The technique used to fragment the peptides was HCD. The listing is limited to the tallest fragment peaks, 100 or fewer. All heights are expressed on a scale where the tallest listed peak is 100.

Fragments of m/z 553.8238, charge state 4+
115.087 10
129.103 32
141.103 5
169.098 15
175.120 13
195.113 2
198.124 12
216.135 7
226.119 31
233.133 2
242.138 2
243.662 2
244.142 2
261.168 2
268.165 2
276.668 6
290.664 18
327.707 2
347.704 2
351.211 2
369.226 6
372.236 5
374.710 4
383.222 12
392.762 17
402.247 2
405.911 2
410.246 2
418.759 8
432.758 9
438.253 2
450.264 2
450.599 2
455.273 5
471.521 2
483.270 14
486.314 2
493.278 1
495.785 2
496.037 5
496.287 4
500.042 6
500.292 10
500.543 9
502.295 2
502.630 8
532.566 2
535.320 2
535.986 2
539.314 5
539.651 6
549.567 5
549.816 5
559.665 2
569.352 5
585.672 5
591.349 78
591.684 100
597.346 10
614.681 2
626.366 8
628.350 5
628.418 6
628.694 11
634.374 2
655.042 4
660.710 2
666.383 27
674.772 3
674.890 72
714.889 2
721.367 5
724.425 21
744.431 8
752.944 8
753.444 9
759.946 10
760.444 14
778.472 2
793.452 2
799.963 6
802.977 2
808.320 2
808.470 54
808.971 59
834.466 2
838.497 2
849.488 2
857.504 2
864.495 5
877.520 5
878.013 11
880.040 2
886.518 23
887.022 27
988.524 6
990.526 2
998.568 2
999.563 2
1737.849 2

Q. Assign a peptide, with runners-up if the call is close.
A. RSKPQPAVPPRPSADLILNR (near certain)

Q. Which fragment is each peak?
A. 175.120 -> y1; 244.142 -> b2; 268.165 -> int(PAV); 290.664 -> b5-NH3++; 347.704 -> b6++; 372.236 -> b3; 374.710 -> b7-NH3++; 383.222 -> b7++; 402.247 -> y3; 432.758 -> b8++; 450.264 -> y12+++; 450.599 -> y12+++ iso1; 493.278 -> int(PQPAV); 539.314 -> y15+++; 539.651 -> y15+++ iso1; 549.567 -> precursor-NH3++++; 549.816 -> precursor-NH3++++ iso1; 569.352 -> a5; 597.346 -> b5; 626.366 -> y11++; 628.418 -> y5; 666.383 -> y12-NH3++; 674.890 -> y12++; 724.425 -> y13++; 759.946 -> y14++; 760.444 -> y14++ iso1; 799.963 -> y15-NH3++; 808.470 -> y15++; 808.971 -> y15++ iso1; 849.488 -> b16++; 998.568 -> y9; 999.563 -> y9 iso1